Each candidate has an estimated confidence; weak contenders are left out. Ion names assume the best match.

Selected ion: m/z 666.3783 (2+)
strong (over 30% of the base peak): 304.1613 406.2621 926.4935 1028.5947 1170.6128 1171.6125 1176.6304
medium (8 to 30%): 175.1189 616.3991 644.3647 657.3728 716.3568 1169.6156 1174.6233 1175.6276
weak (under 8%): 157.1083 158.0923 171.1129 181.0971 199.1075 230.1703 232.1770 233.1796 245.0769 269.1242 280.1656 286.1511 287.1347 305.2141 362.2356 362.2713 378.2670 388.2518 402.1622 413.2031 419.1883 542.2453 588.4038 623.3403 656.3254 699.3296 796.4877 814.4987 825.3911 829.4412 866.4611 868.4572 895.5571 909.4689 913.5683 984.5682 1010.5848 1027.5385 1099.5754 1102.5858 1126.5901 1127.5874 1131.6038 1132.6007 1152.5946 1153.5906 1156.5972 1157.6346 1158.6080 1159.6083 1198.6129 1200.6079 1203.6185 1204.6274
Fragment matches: 157.1083 = y1-H2O, 158.0923 = y1-NH3, 171.1129 = internal PT-CO, 175.1189 = y1, 181.0971 = internal PT-H2O, 199.1075 = internal PT, 245.0769 = internal N(deam)E, 286.1511 = y2-H2O, 287.1347 = y2-NH3, 304.1613 = y2, 305.2141 = cleaved tag, 378.2670 = a1, 402.1622 = y3-NH3, 406.2621 = b1, 413.2031 = internal PTVN(deam), 419.1883 = y3, 542.2453 = internal PTVN(deam)E, 588.4038 = a3, 616.3991 = b3, 623.3403 = internal PLPTVN(deam), 657.3728 = precursor-H2O++, 699.3296 = y6-NH3, 716.3568 = y6, 796.4877 = b5-H2O, 814.4987 = b5, 829.4412 = y7, 895.5571 = b6-H2O, 909.4689 = y8-NH3, 913.5683 = b6, 926.4935 = y8, 1010.5848 = b7-H2O, 1028.5947 = b7, 1157.6346 = b8
Call: (tmtpro)-TPLPTVN(deam)ER - confident, 99%
Elemental formula: C52[13C]7H99N13[15N]2O19
Calculated mass: 1330.7417 Da
Error: +0.2 ppm
Explained intensity: 61%
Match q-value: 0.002
Stretches of unproven order: P4-T5

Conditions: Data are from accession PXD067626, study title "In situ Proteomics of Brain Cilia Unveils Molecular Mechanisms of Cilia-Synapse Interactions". Organism: Mus musculus. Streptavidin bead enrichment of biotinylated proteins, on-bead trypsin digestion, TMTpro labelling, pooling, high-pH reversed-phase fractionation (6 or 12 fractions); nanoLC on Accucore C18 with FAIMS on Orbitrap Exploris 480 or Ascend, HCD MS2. Proteins were digested with trypsin. These are HCD spectra.